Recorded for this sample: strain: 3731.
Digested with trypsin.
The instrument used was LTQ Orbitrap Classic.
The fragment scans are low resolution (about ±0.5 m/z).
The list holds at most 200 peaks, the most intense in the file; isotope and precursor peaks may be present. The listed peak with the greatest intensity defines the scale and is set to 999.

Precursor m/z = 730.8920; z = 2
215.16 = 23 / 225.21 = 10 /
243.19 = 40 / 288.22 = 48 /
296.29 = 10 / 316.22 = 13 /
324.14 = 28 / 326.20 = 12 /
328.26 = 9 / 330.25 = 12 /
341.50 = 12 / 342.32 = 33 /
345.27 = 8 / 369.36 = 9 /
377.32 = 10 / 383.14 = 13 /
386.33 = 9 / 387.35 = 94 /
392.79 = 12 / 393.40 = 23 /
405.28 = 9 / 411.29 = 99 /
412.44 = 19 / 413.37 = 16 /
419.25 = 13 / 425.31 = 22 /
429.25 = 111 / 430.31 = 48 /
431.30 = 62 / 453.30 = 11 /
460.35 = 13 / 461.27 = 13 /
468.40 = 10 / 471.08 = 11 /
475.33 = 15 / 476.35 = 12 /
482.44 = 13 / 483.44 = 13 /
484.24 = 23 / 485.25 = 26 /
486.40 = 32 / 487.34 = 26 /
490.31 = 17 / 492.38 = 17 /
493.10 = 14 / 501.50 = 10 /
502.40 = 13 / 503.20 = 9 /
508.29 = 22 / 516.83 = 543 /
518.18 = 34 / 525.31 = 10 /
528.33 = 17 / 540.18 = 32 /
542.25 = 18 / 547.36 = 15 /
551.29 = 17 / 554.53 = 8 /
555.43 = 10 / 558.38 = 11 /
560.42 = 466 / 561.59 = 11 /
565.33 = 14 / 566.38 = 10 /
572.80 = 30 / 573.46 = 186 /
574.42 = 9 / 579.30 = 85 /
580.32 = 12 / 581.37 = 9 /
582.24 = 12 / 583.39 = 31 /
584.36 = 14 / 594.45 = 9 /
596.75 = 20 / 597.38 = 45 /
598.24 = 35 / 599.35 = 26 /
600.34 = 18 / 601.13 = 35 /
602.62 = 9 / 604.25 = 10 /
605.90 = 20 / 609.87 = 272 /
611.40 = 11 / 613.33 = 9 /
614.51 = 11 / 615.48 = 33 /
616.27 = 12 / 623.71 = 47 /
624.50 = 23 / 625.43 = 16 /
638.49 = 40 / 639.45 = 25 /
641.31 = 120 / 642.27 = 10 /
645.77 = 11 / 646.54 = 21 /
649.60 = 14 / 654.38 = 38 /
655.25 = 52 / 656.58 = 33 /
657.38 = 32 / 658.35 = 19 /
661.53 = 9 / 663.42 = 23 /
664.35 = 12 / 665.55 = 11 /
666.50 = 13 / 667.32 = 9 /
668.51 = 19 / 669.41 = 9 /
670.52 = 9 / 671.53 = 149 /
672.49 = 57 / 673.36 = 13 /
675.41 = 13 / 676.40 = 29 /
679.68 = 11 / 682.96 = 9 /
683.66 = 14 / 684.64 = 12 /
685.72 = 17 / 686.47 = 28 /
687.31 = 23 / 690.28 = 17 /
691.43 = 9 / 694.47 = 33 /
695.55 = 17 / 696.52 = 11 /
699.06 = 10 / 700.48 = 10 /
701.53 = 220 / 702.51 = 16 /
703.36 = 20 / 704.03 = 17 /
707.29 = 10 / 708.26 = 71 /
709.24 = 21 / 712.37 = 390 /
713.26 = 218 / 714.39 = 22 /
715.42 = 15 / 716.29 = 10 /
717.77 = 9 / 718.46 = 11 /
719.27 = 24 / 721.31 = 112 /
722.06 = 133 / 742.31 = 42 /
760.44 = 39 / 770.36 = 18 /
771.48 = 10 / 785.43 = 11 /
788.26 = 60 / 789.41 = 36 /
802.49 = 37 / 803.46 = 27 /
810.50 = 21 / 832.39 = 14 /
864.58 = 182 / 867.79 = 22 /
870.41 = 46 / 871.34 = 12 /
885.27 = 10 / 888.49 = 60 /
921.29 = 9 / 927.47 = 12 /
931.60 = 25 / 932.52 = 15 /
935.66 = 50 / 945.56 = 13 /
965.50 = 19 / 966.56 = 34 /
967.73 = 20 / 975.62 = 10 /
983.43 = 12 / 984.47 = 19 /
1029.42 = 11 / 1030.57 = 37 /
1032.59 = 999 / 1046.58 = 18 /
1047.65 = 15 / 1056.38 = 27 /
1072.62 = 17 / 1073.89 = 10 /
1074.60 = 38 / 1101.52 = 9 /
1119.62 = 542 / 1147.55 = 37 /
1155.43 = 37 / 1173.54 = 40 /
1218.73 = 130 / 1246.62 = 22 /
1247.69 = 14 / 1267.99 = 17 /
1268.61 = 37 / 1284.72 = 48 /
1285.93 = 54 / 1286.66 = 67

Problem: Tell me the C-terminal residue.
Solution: It is arginine (R).

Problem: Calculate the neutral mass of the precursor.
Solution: With 1.00728 as the proton mass, (m/z − 1.00728) × 2 = 1459.769 Da.

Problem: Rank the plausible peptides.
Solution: EIVSPAYQGEVIR
Assignment confidence: almost certain, 99%
Could also be: n/a

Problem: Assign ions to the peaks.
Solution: a2 (215.16); b2 (243.19); y2 (288.22); b3 (342.32); y3 (387.35); b4-H2O (411.29); b4-H2O isotope (412.44); b4 (429.25); b5-H2O (508.29); y9²⁺ (516.83); y10²⁺ (560.42); y5 (573.46); y5 isotope (574.42); b6-H2O (579.30); b6-H2O isotope (580.32); b6 (597.38); y11²⁺ (609.87); y6 (701.53); y6 isotope (702.51); prec-H2O²⁺ (722.06); b7 (760.44); y7 (864.58); b8-H2O (870.41); b8-H2O isotope (871.34); b8 (888.49); y9 (1032.59); b10 (1074.60); y10 (1119.62); b11 (1173.54); y11 (1218.73); b12-H2O (1268.61); b12 (1286.66)

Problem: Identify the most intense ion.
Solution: m/z 1032.59 is y9: the last 9 residues (PAYQGEVIR), charge 1+.